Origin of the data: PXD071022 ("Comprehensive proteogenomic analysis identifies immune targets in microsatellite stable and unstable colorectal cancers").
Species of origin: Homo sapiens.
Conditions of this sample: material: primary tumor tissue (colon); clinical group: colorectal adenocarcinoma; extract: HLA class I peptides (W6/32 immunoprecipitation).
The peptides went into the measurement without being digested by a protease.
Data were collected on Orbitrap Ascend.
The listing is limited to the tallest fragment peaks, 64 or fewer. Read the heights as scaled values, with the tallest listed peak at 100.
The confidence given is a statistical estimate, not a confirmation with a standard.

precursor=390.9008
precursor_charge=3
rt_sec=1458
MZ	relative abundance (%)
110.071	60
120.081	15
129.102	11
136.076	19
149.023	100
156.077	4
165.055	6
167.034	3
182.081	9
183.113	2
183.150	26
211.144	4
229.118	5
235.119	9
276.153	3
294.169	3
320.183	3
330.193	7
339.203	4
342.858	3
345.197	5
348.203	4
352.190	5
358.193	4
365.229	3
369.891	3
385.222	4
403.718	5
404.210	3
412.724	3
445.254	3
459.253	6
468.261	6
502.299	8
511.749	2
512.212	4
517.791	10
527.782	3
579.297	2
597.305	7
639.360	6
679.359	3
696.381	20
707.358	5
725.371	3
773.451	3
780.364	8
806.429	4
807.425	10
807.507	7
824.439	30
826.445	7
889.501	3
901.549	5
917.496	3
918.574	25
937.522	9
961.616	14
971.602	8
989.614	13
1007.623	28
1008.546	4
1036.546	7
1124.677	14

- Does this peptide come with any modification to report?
  No modification to report.

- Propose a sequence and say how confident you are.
  HRNRLIKAY
ID confidence: high, 99%
Next best: nothing close

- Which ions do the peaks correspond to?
  imm. H 110.071; imm. Y 136.076; y1 182.081; b2-H2O 276.153; b2 294.169; b5-H2O++ 330.193; b5++ 339.203; precursor-NH3+++ 385.222; b6-NH3 773.451; b7-NH3 901.549; b7 918.574; a8 961.616; b8-H2O 971.602; b8 989.614

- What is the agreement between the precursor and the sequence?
  The calculated value is m/z 390.9000, and the resulting error is +2.1 ppm.

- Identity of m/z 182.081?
  Ion: y1. m/z: 182.081. Corresponds to the last residue (Y), charge 1+.

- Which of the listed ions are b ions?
  b2, b5, b7 and b8.

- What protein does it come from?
  MORC family CW-type zinc finger protein 3 (MORC3, Q14149), residues 319 to 327.